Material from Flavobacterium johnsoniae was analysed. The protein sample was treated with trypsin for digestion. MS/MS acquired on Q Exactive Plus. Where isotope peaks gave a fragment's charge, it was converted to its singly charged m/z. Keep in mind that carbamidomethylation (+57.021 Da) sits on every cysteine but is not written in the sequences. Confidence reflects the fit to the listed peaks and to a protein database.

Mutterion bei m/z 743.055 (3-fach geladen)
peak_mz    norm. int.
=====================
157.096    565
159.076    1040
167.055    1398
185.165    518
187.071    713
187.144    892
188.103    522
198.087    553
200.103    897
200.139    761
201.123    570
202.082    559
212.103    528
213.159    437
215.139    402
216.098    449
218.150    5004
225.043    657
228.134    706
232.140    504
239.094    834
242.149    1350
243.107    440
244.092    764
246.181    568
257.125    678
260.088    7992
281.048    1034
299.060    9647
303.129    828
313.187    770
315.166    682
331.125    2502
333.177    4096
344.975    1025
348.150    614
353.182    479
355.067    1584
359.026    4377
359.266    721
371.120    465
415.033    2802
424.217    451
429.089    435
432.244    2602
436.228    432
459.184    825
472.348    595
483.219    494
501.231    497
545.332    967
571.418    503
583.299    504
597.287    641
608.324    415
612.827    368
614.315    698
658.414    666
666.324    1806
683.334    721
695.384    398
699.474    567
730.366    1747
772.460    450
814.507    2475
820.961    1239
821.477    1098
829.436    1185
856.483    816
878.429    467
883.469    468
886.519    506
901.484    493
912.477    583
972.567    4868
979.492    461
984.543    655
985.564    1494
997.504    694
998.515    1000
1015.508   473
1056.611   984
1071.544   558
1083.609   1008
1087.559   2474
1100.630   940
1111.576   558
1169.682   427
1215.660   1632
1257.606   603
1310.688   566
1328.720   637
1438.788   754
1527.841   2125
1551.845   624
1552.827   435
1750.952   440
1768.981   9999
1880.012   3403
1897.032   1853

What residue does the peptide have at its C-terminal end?
Lysine, written K.

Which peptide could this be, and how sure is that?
{"SGDAQGALAQLKDAENLIVN[Deamidated]AK": 0.99}

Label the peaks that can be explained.
159.076 (internal DA-CO), 185.165 (internal IV-CO), 187.071 (internal DA), 200.103 (internal AQ), 200.139 (y2-H2O), 201.123 (y2-NH3), 213.159 (internal IV), 216.098 (internal EN-CO), 218.150 (y2), 228.134 (internal NL), 242.149 (internal QL), 244.092 (internal EN), 257.125 (internal AQG), 260.088 (b3), 303.129 (a4), 313.187 (internal LAQ), 315.166 (y3-H2O), 331.125 (b4), 333.177 (y3), 432.244 (y4), 459.184 (b5), 545.332 (y5), 658.414 (y6), 772.460 (y7), 820.961 (y15^2), 856.483 (y16^2), 984.543 (y19^2), 1087.559 (y10), 1215.660 (y11), 1438.788 (y13-H2O), 1527.841 (y14), 1750.952 (y17-H2O), 1768.981 (y17), 1880.012 (y18-NH3), 1897.032 (y18)

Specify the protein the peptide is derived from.
Tetratricopeptide repeat-containing protein (SAMN05444388_105333, A0A1M5PDG3), residues 34 to 55.

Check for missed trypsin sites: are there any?
Yes, 1: after K12.